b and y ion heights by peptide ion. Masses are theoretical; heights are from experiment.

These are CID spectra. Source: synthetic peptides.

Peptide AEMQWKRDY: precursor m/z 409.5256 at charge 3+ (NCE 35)
182.081/9 <y1>
201.087/85 <b2>
227.108/1 <y3²⁺>
291.156/2 <y4²⁺>
297.108/1 <y2>
332.127/2 <b3>
384.195/9 <y5²⁺>
448.225/22 <y6²⁺>
453.209/4 <y3>
460.186/1 <b4>
465.734/1 <b7²⁺>
513.745/1000 <y7²⁺>
523.248/5 <b8²⁺>
578.266/98 <y8²⁺>
581.304/1 <y4>
646.265/1 <b5>
767.383/3 <y5>
895.442/1 <y6>

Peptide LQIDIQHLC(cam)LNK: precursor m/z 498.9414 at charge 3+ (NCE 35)
147.113/8 <y1>
242.150/1000 <b2>
261.156/25 <y2>
267.639/1 <y4²⁺>
324.181/9 <y5²⁺>
355.234/128 <b3>
374.240/23 <y3>
392.710/61 <y6²⁺>
424.735/56 <b7²⁺>
456.740/66 <y7²⁺>
470.261/90 <b4>
481.277/118 <b8²⁺>
534.270/86 <y4>
561.292/18 <b9²⁺>
570.795/830 <y9²⁺>
583.345/17 <b5>
627.337/96 <y10²⁺>
647.354/82 <y5>
674.856/37 <b11²⁺>
691.366/601 <y11²⁺>
711.404/11 <b6>
784.413/92 <y6>
848.462/9 <b7>
912.472/25 <y7>
961.547/2 <b8>
1025.556/8 <y8>
1121.577/2 <b9>
1140.583/2 <y9>
1253.667/1 <y10>

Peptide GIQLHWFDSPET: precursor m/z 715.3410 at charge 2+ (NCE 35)
249.108/7 <y2>
299.171/24 <b3>
346.161/468 <y3>
368.200/1 <b6²⁺>
412.255/15 <b4>
433.193/180 <y4>
499.248/3 <b8²⁺>
509.717/1 <y8²⁺>
542.764/16 <b9²⁺>
548.220/62 <y5>
549.314/92 <b5>
566.259/3 <y9²⁺>
591.291/99 <b10²⁺>
630.288/45 <y10²⁺>
655.812/863 <b11²⁺>
686.830/15 <y11²⁺>
695.288/49 <y6>
735.394/85 <b6>
881.368/73 <y7>
882.462/289 <b7>
997.489/393 <b8>
1018.427/38 <y8>
1084.521/1000 <b9>
1131.510/34 <y9>
1181.574/8 <b10>
1259.569/14 <y10>
1310.616/20 <b11>

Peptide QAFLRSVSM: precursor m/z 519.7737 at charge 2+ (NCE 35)
150.058/87 <y1>
200.103/91 <b2>
237.090/1000 <y2>
336.159/79 <y3>
346.692/17 <y6²⁺>
347.171/96 <b3>
352.198/21 <b6²⁺>
401.732/106 <b7²⁺>
420.226/125 <y7²⁺>
423.191/132 <y4>
445.248/280 <b8²⁺>
460.255/64 <b4>
579.292/344 <y5>
616.357/59 <b5>
692.376/198 <y6>
703.389/63 <b6>
802.457/427 <b7>
839.444/341 <y7>
889.489/111 <b8>
910.482/19 <y8>

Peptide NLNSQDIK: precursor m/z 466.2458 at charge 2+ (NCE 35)
147.113/30 <y1>
228.134/299 <b2>
252.145/1 <y4²⁺>
260.197/108 <y2>
342.177/30 <b3>
352.682/5 <y6²⁺>
375.224/32 <y3>
409.224/83 <y7²⁺>
429.209/21 <b4>
503.282/33 <y4>
557.268/12 <b5>
590.314/204 <y5>
672.295/97 <b6>
704.357/1000 <y6>
785.379/31 <b7>
817.441/11 <y7>

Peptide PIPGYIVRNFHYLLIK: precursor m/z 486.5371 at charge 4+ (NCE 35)
147.113/33 <y1>
187.144/8 <y3²⁺>
211.144/1000 <b2>
260.197/72 <y2>
308.197/7 <b3>
325.218/23 <y5²⁺>
365.218/11 <b4>
373.281/83 <y3>
393.747/29 <y6²⁺>
401.905/26 <y9³⁺>
432.240/194 <b11³⁺>
467.281/67 <y7²⁺>
472.622/289 <y11³⁺>
505.793/6 <b9²⁺>
524.289/74 <b13³⁺>
524.303/74 <y8²⁺>
545.984/129 <y13³⁺>
602.353/28 <y9²⁺>
616.029/339 <y15³⁺>
641.366/12 <b6>
649.428/196 <y5>
651.888/182 <y10²⁺>
708.430/144 <y11²⁺>
729.388/37 <b12²⁺>
785.930/14 <b13²⁺>
786.487/52 <y6>
789.961/260 <y12²⁺>
818.472/262 <y13²⁺>
842.472/117 <b14²⁺>
866.998/8 <y14²⁺>
933.556/1 <y7>
1010.578/2 <b9>
1047.599/4 <y8>

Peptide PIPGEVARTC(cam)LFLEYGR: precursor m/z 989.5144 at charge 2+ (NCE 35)
308.197/4 <b3>
365.218/19 <b4>
395.204/383 <y3>
461.261/18 <b9²⁺>
494.261/23 <b5>
524.246/81 <y4>
529.260/11 <y8²⁺>
541.277/28 <b10²⁺>
579.784/37 <y9²⁺>
593.329/65 <b6>
637.330/109 <y5>
657.835/30 <y10²⁺>
664.366/53 <b7>
671.353/66 <b12²⁺>
693.353/94 <y11²⁺>
742.888/565 <y12²⁺>
784.399/163 <y6>
792.416/42 <b14²⁺>
807.409/74 <y13²⁺>
820.468/136 <b8>
835.920/61 <y14²⁺>
884.446/1000 <y15²⁺>
897.483/151 <y7>
902.459/94 <b16²⁺>
921.515/97 <b9>
940.988/162 <y16²⁺>
1057.514/145 <y8>
1081.546/80 <b10>
1158.561/347 <y9>
1194.630/56 <b11>
1314.662/75 <y10>
1341.698/88 <b12>
1385.699/30 <y11>
1454.782/98 <b13>
1484.768/23 <y12>
1583.825/465 <b14>
1670.832/21 <y14>
1746.888/31 <b15>
1767.885/22 <y15>
1803.910/122 <b16>